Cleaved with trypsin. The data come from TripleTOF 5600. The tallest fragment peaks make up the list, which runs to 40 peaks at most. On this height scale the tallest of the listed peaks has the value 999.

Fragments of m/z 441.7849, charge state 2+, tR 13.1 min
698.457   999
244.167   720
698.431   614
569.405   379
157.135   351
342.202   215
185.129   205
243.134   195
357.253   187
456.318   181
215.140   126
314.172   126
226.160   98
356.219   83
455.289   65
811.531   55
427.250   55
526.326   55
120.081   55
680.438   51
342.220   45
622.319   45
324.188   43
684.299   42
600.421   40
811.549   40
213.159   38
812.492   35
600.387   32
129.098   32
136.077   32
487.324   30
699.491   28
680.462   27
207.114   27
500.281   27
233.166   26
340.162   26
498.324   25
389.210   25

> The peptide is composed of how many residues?
The peptide has 8 residues.

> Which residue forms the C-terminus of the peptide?
The residue is lysine (K).

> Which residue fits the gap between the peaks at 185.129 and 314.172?
Peak-to-peak difference 129.043; matches glutamate (E), residue mass 129.043.

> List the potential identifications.
* ALELVIPK (confidence 99%)

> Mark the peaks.
y(2) = 244.167; y(3) = 357.253; y(4) = 456.318; y(5) = 569.405; y(6) = 698.457; y(7) = 811.531; b(2) = 185.129; b(3) = 314.172; b(4) = 427.250; b(5) = 526.326; y(6)-H2O = 680.438; a(2) = 157.135; internal-LV = 213.159; internal-LE-CO = 215.140; internal-LE = 243.134; internal-ELV = 342.202; internal-LEL = 356.219; internal-LELV = 455.289

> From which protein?
CS domain-containing protein (A0AAF5DBC1), residues 77 to 84.